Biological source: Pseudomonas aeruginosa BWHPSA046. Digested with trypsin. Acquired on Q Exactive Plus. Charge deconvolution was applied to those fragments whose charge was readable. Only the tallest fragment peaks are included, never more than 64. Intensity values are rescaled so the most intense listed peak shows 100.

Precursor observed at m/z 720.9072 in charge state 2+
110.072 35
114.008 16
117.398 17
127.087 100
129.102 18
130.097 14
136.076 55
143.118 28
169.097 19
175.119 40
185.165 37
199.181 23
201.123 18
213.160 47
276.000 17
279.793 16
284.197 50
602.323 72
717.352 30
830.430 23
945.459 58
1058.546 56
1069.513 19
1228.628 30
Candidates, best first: {"LVAVLDLDSPSVGR": "almost certain, 99%"}
Modified residues: none
Elemental formula: C63H109N17O21
Calculated monoisotopic mass: 1439.7984 Da
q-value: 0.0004
Stretches of unproven order: L1-V2, S9-G13
Fragment ions:
y1	175.12
a2	185.17
b2	213.16
b3	284.20
y6	602.32
y7	717.35
y8	830.43
y9	945.46
y10	1058.55